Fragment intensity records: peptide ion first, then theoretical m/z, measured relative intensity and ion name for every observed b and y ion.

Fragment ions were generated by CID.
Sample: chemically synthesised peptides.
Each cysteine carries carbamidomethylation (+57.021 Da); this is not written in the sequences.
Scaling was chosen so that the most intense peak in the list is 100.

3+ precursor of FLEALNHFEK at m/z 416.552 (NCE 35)
(147.113, 4) <y(1)>
(212.116, 1) <y(3)++>
(261.160, 61) <b(2)>
(276.155, 2) <y(2)>
(280.645, 4) <y(4)++>
(390.202, 11) <b(3)>
(394.208, 17) <y(6)++>
(423.224, 4) <y(3)>
(429.727, 12) <y(7)++>
(461.239, 2) <b(4)>
(551.272, 100) <b(9)++>
(560.283, 17) <y(4)>
(574.324, 1) <b(5)>
(674.326, 3) <y(5)>
(787.410, 2) <y(6)>
(825.425, 1) <b(7)>
(858.447, 1) <y(7)>
(972.494, 1) <b(8)>

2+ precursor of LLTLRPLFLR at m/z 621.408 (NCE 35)
(175.119, 4) <y(1)>
(227.175, 10) <b(2)>
(288.203, 5) <y(2)>
(299.208, 1) <b(5)++>
(323.208, 2) <y(5)++>
(328.223, 10) <b(3)>
(347.734, 2) <b(6)++>
(401.258, 4) <y(6)++>
(404.276, 2) <b(7)++>
(435.271, 5) <y(3)>
(441.307, 1) <b(4)>
(457.800, 10) <y(7)++>
(477.810, 11) <b(8)++>
(508.324, 15) <y(8)++>
(534.352, 7) <b(9)++>
(548.355, 8) <y(4)>
(564.866, 20) <y(9)++>
(597.408, 43) <b(5)>
(645.408, 100) <y(5)>
(694.461, 3) <b(6)>
(801.509, 6) <y(6)>
(807.545, 9) <b(7)>
(914.593, 2) <y(7)>
(954.614, 29) <b(8)>
(1015.641, 3) <y(8)>
(1067.698, 65) <b(9)>

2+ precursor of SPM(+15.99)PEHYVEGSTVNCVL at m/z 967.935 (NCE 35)
(332.127, 1) <b(3)>
(391.201, 6) <y(3)>
(429.180, 1) <b(4)>
(479.210, 1) <b(8)++>
(505.244, 13) <y(4)>
(543.732, 2) <b(9)++>
(558.223, 2) <b(5)>
(572.242, 1) <b(10)++>
(604.312, 5) <y(5)>
(615.758, 1) <b(11)++>
(666.282, 2) <b(12)++>
(689.327, 2) <y(12)++>
(695.282, 6) <b(6)>
(705.360, 13) <y(6)>
(715.816, 2) <b(13)++>
(772.838, 13) <b(14)++>
(792.392, 7) <y(7)>
(802.375, 7) <y(14)++>
(849.413, 23) <y(8)>
(852.853, 67) <b(15)++>
(858.345, 15) <b(7)>
(875.892, 13) <y(15)++>
(902.387, 100) <b(16)++>
(924.419, 6) <y(16)++>
(957.413, 22) <b(8)>
(978.456, 8) <y(9)>
(1077.525, 6) <y(10)>
(1086.456, 46) <b(9)>
(1143.478, 13) <b(10)>
(1230.510, 25) <b(11)>
(1240.588, 4) <y(11)>
(1331.557, 12) <b(12)>
(1377.647, 3) <y(12)>
(1430.626, 59) <b(13)>
(1506.689, 1) <y(13)>
(1544.669, 15) <b(14)>
(1603.742, 10) <y(14)>
(1704.699, 1) <b(15)>
(1750.777, 1) <y(15)>
(1803.768, 1) <b(16)>

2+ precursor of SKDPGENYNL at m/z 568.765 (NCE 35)
(216.134, 19) <b(2)>
(243.121, 2) <b(5)++>
(246.145, 13) <y(2)>
(307.643, 1) <b(6)++>
(331.161, 39) <b(3)>
(364.664, 1) <b(7)++>
(409.208, 11) <y(3)>
(428.214, 3) <b(4)>
(446.196, 3) <b(8)++>
(485.235, 7) <b(5)>
(503.217, 100) <b(9)++>
(523.251, 18) <y(4)>
(525.249, 3) <y(9)++>
(614.278, 27) <b(6)>
(652.294, 3) <y(5)>
(709.315, 3) <y(6)>
(728.321, 18) <b(7)>
(806.368, 58) <y(7)>
(891.384, 22) <b(8)>
(921.395, 40) <y(8)>
(1005.427, 11) <b(9)>
(1049.490, 1) <y(9)>

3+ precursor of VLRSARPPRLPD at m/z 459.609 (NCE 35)
(134.045, 3) <y(1)>
(185.134, 16) <b(3)++>
(213.160, 21) <b(2)>
(231.098, 31) <y(2)>
(264.169, 1) <b(5)++>
(299.171, 3) <y(5)++>
(342.219, 100) <b(6)++>
(344.182, 11) <y(3)>
(347.698, 25) <y(6)++>
(369.261, 8) <b(3)>
(390.746, 1) <b(7)++>
(425.748, 5) <y(7)++>
(439.272, 3) <b(8)++>
(500.283, 7) <y(4)>
(504.783, 17) <y(9)++>
(517.323, 12) <b(9)++>
(527.330, 7) <b(5)>
(582.833, 3) <y(10)++>
(597.336, 14) <y(5)>
(639.375, 2) <y(11)++>
(683.431, 4) <b(6)>
(694.388, 60) <y(6)>
(780.484, 1) <b(7)>
(850.489, 1) <y(7)>
(877.537, 1) <b(8)>

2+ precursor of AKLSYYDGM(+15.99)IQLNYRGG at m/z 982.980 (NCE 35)
(289.162, 3) <y(3)>
(313.223, 5) <b(3)>
(400.255, 4) <b(4)>
(452.225, 16) <y(4)>
(460.751, 1) <y(8)++>
(523.237, 1) <b(9)++>
(563.319, 11) <b(5)>
(566.268, 38) <y(5)>
(620.293, 1) <y(11)++>
(643.808, 2) <b(11)++>
(679.352, 37) <y(6)>
(700.350, 1) <b(12)++>
(701.825, 2) <y(12)++>
(726.382, 17) <b(6)>
(757.371, 1) <b(13)++>
(783.356, 3) <y(13)++>
(807.411, 44) <y(7)>
(826.872, 2) <y(14)++>
(841.409, 80) <b(7)>
(883.414, 11) <y(15)++>
(898.430, 7) <b(8)>
(916.954, 27) <b(15)++>
(920.495, 26) <y(8)>
(945.464, 6) <b(16)++>
(947.462, 9) <y(16)++>
(1045.466, 8) <b(9)>
(1067.530, 8) <y(9)>
(1124.552, 100) <y(10)>
(1158.550, 19) <b(10)>
(1239.579, 39) <y(11)>
(1286.609, 14) <b(11)>
(1399.693, 15) <b(12)>
(1402.642, 39) <y(12)>
(1513.736, 8) <b(13)>
(1565.705, 15) <y(13)>
(1652.737, 17) <y(14)>
(1676.799, 4) <b(14)>
(1765.821, 7) <y(15)>

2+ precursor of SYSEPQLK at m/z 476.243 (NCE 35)
(243.158, 1) <y(4)++>
(251.103, 4) <b(2)>
(307.679, 1) <y(5)++>
(388.255, 2) <y(3)>
(467.177, 1) <b(4)>
(485.308, 100) <y(4)>
(564.230, 1) <b(5)>
(614.351, 39) <y(5)>
(692.289, 3) <b(6)>
(701.383, 94) <y(6)>
(805.373, 12) <b(7)>
(864.446, 1) <y(7)>

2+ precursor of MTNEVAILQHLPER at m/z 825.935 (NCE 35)
(233.095, 1) <b(2)>
(304.162, 1) <y(2)>
(347.138, 1) <b(3)>
(401.214, 56) <y(3)>
(476.181, 9) <b(4)>
(503.296, 1) <y(8)++>
(514.298, 38) <y(4)>
(538.814, 4) <y(9)++>
(569.290, 1) <b(10)++>
(575.249, 8) <b(5)>
(588.348, 9) <y(10)++>
(625.832, 4) <b(11)++>
(646.286, 13) <b(6)>
(651.357, 49) <y(5)>
(652.870, 15) <y(11)++>
(674.358, 1) <b(12)++>
(709.891, 19) <y(12)++>
(759.371, 23) <b(7)>
(760.415, 15) <y(13)++>
(779.416, 75) <y(6)>
(872.455, 11) <b(8)>
(892.500, 87) <y(7)>
(1000.513, 8) <b(9)>
(1005.584, 54) <y(8)>
(1076.621, 100) <y(9)>
(1137.572, 34) <b(10)>
(1175.690, 27) <y(10)>
(1250.656, 91) <b(11)>
(1304.732, 6) <y(11)>
(1347.709, 1) <b(12)>
(1418.775, 4) <y(12)>
(1476.752, 8) <b(13)>
(1519.823, 1) <y(13)>

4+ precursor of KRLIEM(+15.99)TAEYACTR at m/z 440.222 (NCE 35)
(138.587, 1) <y(2)++>
(143.105, 1) <b(2)++>
(171.129, 1) <b(4)+++>
(175.119, 6) <y(1)>
(214.143, 1) <b(5)+++>
(218.602, 5) <y(3)++>
(254.121, 8) <y(4)++>
(256.189, 1) <b(4)++>
(263.155, 1) <b(6)+++>
(276.167, 8) <y(2)>
(285.203, 2) <b(2)>
(320.516, 5) <b(8)+++>
(320.711, 5) <b(5)++>
(335.652, 15) <y(5)++>
(363.530, 10) <b(9)+++>
(394.228, 4) <b(6)++>
(398.287, 4) <b(3)>
(400.174, 4) <y(6)++>
(417.885, 15) <b(10)+++>
(436.197, 15) <y(3)>
(441.564, 1) <b(11)+++>
(444.752, 4) <b(7)++>
(480.271, 13) <b(8)++>
(486.216, 3) <y(8)++>
(507.234, 17) <y(4)>
(511.371, 3) <b(4)>
(528.590, 2) <b(13)+++>
(543.929, 5) <y(13)+++>
(544.792, 72) <b(9)++>
(559.734, 5) <y(9)++>
(624.255, 2) <y(10)++>
(626.324, 100) <b(10)++>
(640.414, 1) <b(5)>
(661.842, 17) <b(11)++>
(670.298, 7) <y(5)>
(737.339, 1) <y(12)++>
(741.858, 1) <b(12)++>
(787.449, 1) <b(6)>
(792.381, 1) <b(13)++>
(799.340, 2) <y(6)>
(815.390, 1) <y(13)++>
(870.377, 1) <y(7)>
(888.497, 1) <b(7)>
(1088.577, 1) <b(9)>

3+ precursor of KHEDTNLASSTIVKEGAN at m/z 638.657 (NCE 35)
(204.098, 1) <y(2)>
(261.119, 1) <y(3)>
(266.161, 1) <b(2)>
(309.166, 2) <y(6)++>
(363.164, 1) <b(6)++>
(365.708, 1) <y(7)++>
(390.162, 2) <y(4)>
(395.204, 1) <b(3)>
(416.232, 2) <y(8)++>
(419.706, 4) <b(7)++>
(455.225, 13) <b(8)++>
(459.748, 2) <y(9)++>
(498.741, 10) <b(9)++>
(503.264, 8) <y(10)++>
(510.231, 4) <b(4)>
(518.257, 22) <y(5)>
(538.783, 2) <y(11)++>
(542.257, 8) <b(10)++>
(592.781, 34) <b(11)++>
(595.325, 4) <y(12)++>
(617.325, 100) <y(6)>
(649.323, 55) <b(12)++>
(652.346, 1) <y(13)++>
(698.857, 43) <b(13)++>
(725.321, 3) <b(6)>
(730.409, 26) <y(7)>
(760.384, 1) <y(15)++>
(762.904, 11) <b(14)++>
(824.905, 1) <y(16)++>
(831.457, 9) <y(8)>
(838.405, 6) <b(7)>
(855.936, 14) <b(16)++>
(891.455, 51) <b(17)++>
(893.434, 3) <y(17)++>
(909.442, 6) <b(8)>
(918.489, 5) <y(9)>
(996.474, 3) <b(9)>
(1005.521, 4) <y(10)>
(1076.558, 1) <y(11)>
(1083.506, 2) <b(10)>
(1184.554, 1) <b(11)>
(1189.642, 1) <y(12)>
(1297.638, 1) <b(12)>

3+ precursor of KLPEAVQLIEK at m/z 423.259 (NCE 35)
(147.113, 17) <y(1)>
(170.123, 1) <b(3)++>
(195.123, 1) <y(3)++>
(234.644, 2) <b(4)++>
(242.186, 7) <b(2)>
(251.665, 10) <y(4)++>
(270.163, 17) <b(5)++>
(276.155, 14) <y(2)>
(315.695, 36) <y(5)++>
(319.697, 92) <b(6)++>
(339.239, 1) <b(3)>
(365.229, 27) <y(6)++>
(383.727, 39) <b(7)++>
(389.239, 29) <y(3)>
(400.747, 9) <y(7)++>
(440.269, 56) <b(8)++>
(465.269, 1) <y(8)++>
(468.282, 13) <b(4)>
(496.811, 22) <b(9)++>
(502.324, 52) <y(4)>
(513.795, 10) <y(9)++>
(539.319, 79) <b(5)>
(561.332, 44) <b(10)++>
(570.337, 6) <y(10)++>
(630.382, 100) <y(5)>
(638.387, 23) <b(6)>
(729.451, 6) <y(6)>
(766.446, 6) <b(7)>
(800.488, 1) <y(7)>
(879.530, 2) <b(8)>
(929.530, 1) <y(8)>
(992.614, 1) <b(9)>

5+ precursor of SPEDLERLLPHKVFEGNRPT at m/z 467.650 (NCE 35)
(185.092, 21) <b(2)>
(187.113, 3) <y(3)++>
(217.118, 19) <y(2)>
(244.135, 8) <y(4)++>
(314.135, 8) <b(3)>
(337.167, 13) <y(6)++>
(373.219, 30) <y(3)>
(410.701, 36) <y(7)++>
(414.198, 9) <b(7)++>
(427.895, 54) <y(11)+++>
(429.162, 45) <b(4)>
(429.895, 71) <b(11)+++>
(460.235, 33) <y(8)++>
(470.740, 3) <b(8)++>
(487.262, 52) <y(4)>
(505.616, 3) <b(13)+++>
(524.283, 29) <y(9)++>
(527.282, 58) <b(9)++>
(542.246, 27) <b(5)>
(544.284, 100) <y(5)>
(555.318, 30) <y(14)+++>
(592.812, 39) <y(10)++>
(597.653, 26) <b(15)+++>
(598.332, 15) <y(15)+++>
(616.660, 35) <b(16)+++>
(641.339, 89) <y(11)++>
(644.338, 39) <b(11)++>
(654.674, 7) <b(17)+++>
(671.288, 6) <b(6)>
(673.326, 16) <y(6)>
(674.369, 29) <y(17)+++>
(697.881, 3) <y(12)++>
(706.708, 7) <b(18)+++>
(708.386, 5) <b(12)++>
(717.383, 9) <y(18)+++>
(749.734, 4) <y(19)+++>
(754.423, 1) <y(13)++>
(820.395, 12) <y(7)>
(827.389, 2) <b(7)>
(831.454, 1) <b(14)++>
(832.473, 2) <y(14)++>
(919.463, 5) <y(8)>
(940.473, 4) <b(8)>
(1047.558, 1) <y(9)>
(1053.557, 1) <b(9)>
(1150.610, 1) <b(10)>

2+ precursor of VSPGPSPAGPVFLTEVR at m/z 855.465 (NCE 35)
(274.187, 1) <y(2)>
(341.182, 1) <b(4)>
(403.230, 1) <y(3)>
(438.235, 1) <b(5)>
(504.278, 1) <y(4)>
(509.290, 1) <y(9)++>
(525.267, 1) <b(6)>
(593.335, 1) <y(11)++>
(617.362, 1) <y(5)>
(622.320, 1) <b(7)>
(636.851, 1) <y(12)++>
(685.377, 1) <y(13)++>
(693.357, 1) <b(8)>
(713.888, 1) <y(14)++>
(750.378, 1) <b(9)>
(762.414, 100) <y(15)++>
(764.430, 1) <y(6)>
(805.930, 2) <y(16)++>
(847.431, 1) <b(10)>
(863.499, 1) <y(7)>
(946.499, 1) <b(11)>
(960.551, 1) <y(8)>
(1017.573, 1) <y(9)>
(1088.610, 1) <y(10)>
(1093.568, 1) <b(12)>
(1185.663, 2) <y(11)>
(1206.652, 1) <b(13)>
(1272.695, 1) <y(12)>
(1307.699, 1) <b(14)>
(1369.747, 1) <y(13)>
(1426.769, 1) <y(14)>
(1436.742, 1) <b(15)>
(1523.822, 1) <y(15)>
(1535.810, 1) <b(16)>

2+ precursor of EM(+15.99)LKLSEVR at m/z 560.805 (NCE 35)
(175.119, 10) <y(1)>
(274.187, 100) <y(2)>
(277.085, 8) <b(2)>
(302.177, 1) <y(5)++>
(316.178, 2) <b(5)++>
(366.224, 4) <y(6)++>
(390.169, 6) <b(3)>
(403.230, 6) <y(3)>
(422.766, 5) <y(7)++>
(424.215, 1) <b(7)++>
(490.262, 36) <y(4)>
(496.284, 23) <y(8)++>
(518.264, 7) <b(4)>
(603.346, 47) <y(5)>
(631.348, 7) <b(5)>
(718.380, 5) <b(6)>
(731.441, 18) <y(6)>
(844.525, 23) <y(7)>
(847.423, 54) <b(7)>
(946.491, 9) <b(8)>
(991.560, 5) <y(8)>